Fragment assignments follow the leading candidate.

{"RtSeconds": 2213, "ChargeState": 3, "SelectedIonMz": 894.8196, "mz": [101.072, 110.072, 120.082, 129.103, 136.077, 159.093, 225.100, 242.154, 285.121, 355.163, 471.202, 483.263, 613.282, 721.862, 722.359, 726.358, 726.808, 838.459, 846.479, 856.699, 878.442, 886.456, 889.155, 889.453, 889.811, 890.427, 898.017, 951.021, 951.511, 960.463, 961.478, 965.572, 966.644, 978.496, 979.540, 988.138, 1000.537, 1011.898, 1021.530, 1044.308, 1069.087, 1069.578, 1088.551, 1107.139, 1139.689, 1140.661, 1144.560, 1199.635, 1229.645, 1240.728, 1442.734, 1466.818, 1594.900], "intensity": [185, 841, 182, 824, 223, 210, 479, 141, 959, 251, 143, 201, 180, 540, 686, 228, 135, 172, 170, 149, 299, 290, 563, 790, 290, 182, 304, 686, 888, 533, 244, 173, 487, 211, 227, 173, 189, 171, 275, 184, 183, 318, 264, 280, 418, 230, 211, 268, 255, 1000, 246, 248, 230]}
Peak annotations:
285.121 → y2
471.202 → y3
613.282 → y5
726.358 → y6
960.463 → y8
1088.551 → y9
1442.734 → y12
721.862 → y12^2
978.496 → y17^2
1139.689 → b11
1240.728 → b12
1466.818 → b14
1594.900 → b15
889.155 → prec-17^3
355.163 → internal-PEQ
101.072 → imm(Q)
110.072 → imm(H)
136.077 → imm(Y)
159.093 → imm(W)
722.359 → y12^2 iso1
First choice: LSSLGLRIDALTPEQKAYLAAWHE - high, 90%
Modifications: none
Elemental formula: C122H192N32O36
Monoisotopic mass: 2681.4177 Da
Precursor error: +7.2 ppm
Backbone bonds with an ion: 10 of 23
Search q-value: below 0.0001
Source protein: Adenosylhomocysteinase (ahcY, A0A8S0W2Z2)
Species: Acididesulfobacillus acetoxydans
Observed mass: 2681.437 Da

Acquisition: The sample was taken from Acididesulfobacillus acetoxydans. Sample conditions: strain: DSM 29876; material: cells; medium: anoxic basal medium with glycerol and yeast extract; time: mid-exponential phase; treatment: sulfate as electron acceptor (20 mM sulfate). Proteins were subjected to digestion with trypsin. Acquired on Orbitrap Exploris 480 with HCD.